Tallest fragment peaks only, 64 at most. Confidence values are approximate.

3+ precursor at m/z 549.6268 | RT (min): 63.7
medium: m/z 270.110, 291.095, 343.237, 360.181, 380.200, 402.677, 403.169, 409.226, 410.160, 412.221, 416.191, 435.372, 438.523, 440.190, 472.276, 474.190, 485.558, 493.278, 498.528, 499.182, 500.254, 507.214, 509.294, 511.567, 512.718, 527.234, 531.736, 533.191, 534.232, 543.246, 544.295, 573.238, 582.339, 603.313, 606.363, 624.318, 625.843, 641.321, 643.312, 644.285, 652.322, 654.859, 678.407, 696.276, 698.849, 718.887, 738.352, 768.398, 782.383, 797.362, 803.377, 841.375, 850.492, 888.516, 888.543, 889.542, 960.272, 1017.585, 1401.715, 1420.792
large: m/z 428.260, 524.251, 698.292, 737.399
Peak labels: 409.226 [y3], 524.251 [y4], 698.292 [y5], 797.362 [y6], 493.278 [b4], 624.318 [b5], 737.399 [b6], 850.492 [b7], 507.214 [y4-NH3]
Top candidate: LLHEMILVC[+71.0371]DAYR (0.90)
Modified residues: propionamide on C9
Elemental formula: C73H119N19O20S2
Intensity explained: 32%
Bond coverage: 7 of 12
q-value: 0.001
Protein: Coatomer subunit beta (COPB1, P53618)
Neutral mass: 1645.859 Da
Order taken from the database: L1-E4, A11-R13

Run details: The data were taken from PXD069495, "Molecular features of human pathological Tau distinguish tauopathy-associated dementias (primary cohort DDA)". In terms of species, the sample is from Homo sapiens. Sample conditions: material: cerebral cortex; clinical group: chronic traumatic encephalopathy; extract: sarkosyl-insoluble fraction. The digest was prepared with trypsin. Instrument of acquisition: timsTOF Pro.